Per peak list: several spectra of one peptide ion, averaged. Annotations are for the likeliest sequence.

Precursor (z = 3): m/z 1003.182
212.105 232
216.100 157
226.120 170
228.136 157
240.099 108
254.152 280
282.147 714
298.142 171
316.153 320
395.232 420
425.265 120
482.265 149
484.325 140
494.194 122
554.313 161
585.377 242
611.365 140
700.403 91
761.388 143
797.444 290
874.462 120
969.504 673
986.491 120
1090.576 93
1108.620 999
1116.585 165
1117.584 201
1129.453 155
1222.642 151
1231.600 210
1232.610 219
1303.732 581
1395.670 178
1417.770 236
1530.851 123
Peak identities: 254.152 (y4-NH3²⁺), 298.142 (b3-H2O), 316.153 (b3), 425.265 (y3), 554.313 (y9²⁺), 611.365 (y5), 761.388 (b7), 797.444 (y6), 874.462 (b8), 986.491 (b9-NH3), 1090.576 (y9-NH3), 1303.732 (y11)
Suggested sequence: LSDLGFQIEEASWLN[+0.9840]PVPNVWSVHIR (strong)
Modified residues: deamidation on N15; Formula: C139H207N35O40; Intensity explained: 30%; Protein: Ribosomal protein S12 methylthiotransferase accessory factor YcaO (ycaO, P75838); Taxon: Escherichia coli

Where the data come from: The specimen is from Escherichia coli. Precursor fragmentation: HCD.